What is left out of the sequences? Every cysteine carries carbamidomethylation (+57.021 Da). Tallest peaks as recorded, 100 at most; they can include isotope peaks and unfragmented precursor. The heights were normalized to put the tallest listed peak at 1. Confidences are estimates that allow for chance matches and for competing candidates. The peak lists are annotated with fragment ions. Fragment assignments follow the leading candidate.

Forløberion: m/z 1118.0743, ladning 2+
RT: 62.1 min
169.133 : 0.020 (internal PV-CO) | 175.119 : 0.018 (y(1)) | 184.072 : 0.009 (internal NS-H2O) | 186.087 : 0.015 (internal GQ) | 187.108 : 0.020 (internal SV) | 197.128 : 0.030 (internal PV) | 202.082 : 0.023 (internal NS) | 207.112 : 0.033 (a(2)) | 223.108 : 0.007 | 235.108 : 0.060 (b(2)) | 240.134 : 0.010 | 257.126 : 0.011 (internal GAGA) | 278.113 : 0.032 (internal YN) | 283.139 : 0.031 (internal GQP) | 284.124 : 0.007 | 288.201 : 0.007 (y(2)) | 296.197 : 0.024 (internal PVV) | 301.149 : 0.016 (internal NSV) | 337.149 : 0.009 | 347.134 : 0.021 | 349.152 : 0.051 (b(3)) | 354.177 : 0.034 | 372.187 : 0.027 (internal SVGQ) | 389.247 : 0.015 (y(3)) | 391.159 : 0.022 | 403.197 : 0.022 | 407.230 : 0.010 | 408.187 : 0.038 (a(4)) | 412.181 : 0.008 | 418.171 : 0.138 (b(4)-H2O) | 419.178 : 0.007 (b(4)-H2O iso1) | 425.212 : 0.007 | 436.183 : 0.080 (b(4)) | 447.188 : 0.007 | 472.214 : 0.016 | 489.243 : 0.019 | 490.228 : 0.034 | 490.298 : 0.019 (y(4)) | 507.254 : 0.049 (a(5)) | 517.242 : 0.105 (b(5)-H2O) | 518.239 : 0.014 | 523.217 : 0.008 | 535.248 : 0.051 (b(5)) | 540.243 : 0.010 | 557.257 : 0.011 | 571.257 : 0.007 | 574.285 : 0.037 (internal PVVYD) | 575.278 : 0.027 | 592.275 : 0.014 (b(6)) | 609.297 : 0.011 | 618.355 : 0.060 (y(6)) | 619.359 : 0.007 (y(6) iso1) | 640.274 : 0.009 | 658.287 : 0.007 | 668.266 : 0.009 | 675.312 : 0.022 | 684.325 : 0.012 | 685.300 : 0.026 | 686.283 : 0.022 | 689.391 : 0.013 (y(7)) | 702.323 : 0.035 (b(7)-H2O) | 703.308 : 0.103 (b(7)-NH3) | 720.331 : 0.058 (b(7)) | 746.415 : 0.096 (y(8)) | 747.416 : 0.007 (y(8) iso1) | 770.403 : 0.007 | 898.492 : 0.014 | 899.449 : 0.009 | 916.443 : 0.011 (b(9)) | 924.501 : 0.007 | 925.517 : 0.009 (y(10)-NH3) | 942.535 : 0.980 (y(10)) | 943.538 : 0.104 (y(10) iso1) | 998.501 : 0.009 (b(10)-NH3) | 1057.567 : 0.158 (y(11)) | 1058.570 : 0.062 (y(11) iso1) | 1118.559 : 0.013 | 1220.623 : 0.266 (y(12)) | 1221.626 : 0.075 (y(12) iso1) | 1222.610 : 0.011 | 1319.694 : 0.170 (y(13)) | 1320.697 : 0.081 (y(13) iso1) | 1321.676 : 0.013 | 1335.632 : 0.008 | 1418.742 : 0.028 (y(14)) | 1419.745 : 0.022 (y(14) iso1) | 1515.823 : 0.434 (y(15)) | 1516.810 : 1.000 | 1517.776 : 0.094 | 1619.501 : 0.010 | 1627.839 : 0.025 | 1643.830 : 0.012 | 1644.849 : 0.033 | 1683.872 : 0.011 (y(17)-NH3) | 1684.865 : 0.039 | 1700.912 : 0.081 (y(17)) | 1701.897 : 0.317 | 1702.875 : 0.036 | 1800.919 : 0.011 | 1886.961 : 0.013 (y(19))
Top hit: AYNSVGQPVVYDPVGAGATTLR, probability 0.99
Modifications: none
Formula: C99H155N27O32
Precursor error: +0.4 ppm
Intensity explained: 65%
Cleavages seen: 18 of 21
Protein: Thiamine phosphate synthase/TenI domain-containing protein (SMACR_02265, A0A8S8ZJF8)
Protein positions: 324-345
Order taken from the database: A1-Y2, P13-V14, G17-A18

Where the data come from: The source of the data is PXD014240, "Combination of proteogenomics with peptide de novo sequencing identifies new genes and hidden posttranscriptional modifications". Sample origin: Sordaria macrospora. Sample conditions: strain: R19027 (wild type); genotype: wild type; genome: PRJNA391581; material: mycelium; time: 7 days; medium: BMM liquid medium; method: trypsin digestion, pH 8. The peptides come from proteins digested with trypsin.